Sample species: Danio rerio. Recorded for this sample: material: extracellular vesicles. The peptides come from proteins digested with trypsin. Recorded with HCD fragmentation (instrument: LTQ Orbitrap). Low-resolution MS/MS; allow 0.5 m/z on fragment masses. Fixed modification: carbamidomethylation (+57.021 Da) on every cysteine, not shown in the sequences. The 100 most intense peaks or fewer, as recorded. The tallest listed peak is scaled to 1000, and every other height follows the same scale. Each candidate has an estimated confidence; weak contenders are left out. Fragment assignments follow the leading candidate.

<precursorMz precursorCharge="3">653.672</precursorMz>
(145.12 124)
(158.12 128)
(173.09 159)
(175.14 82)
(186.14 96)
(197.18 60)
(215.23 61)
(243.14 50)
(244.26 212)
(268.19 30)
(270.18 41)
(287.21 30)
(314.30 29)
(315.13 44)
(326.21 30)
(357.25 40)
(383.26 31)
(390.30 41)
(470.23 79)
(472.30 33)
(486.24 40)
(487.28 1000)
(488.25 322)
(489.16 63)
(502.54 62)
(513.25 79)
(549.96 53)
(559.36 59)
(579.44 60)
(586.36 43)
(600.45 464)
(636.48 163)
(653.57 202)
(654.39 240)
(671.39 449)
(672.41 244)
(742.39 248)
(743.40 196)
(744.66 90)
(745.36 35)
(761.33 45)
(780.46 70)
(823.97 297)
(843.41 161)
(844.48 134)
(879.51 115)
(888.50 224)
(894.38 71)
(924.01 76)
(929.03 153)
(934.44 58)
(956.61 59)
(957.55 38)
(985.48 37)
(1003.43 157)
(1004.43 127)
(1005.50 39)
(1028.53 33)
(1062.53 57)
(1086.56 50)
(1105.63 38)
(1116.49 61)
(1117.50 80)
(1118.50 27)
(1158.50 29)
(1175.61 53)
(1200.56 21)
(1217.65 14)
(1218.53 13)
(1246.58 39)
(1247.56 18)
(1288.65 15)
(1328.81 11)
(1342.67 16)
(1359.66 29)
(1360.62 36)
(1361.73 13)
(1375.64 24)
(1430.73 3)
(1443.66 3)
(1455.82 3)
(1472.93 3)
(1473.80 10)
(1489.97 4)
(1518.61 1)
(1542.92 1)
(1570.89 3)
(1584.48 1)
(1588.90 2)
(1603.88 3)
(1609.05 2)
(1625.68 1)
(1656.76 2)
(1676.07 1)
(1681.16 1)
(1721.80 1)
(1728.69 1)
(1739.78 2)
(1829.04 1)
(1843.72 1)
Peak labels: 175.14 -> y1 +R, 390.30 -> y3 +SQ, 487.28 -> y4 +P, 244.26 -> y4 2+, 671.39 -> y6 +AL, 742.39 -> y7 +A, 843.41 -> y8 +T, 956.61 -> y9 +L, 1455.82 -> y13, 173.09 -> b2 +AT, 761.33 -> b7, 1003.43 -> b9 +IE, 1116.49 -> b10 +L, 1217.65 -> b11 +T, 1288.65 -> b12 +A, 1359.66 -> b13 +A, 158.12 -> y1-NH3, 270.18 -> b3-H2O, 985.48 -> b9-H2O, 549.96 -> b10-H2O 2+, 1200.56 -> b11-NH3, 145.12 -> a2, 488.25 -> y4 13C, 672.41 -> y6 13C, 957.55 -> y9 13C, 1004.43 -> b9 13C, 1218.53 -> b11 13C
Peptide: ATN[Deamidated]SEKEIELTAALPSQR (0.90)
Matched intensity: 48% | Observed mass: 1957.994 Da | Residues the ladder does not order: A1-T2, N3-E5, K6-E7, I8-E9, S16-Q17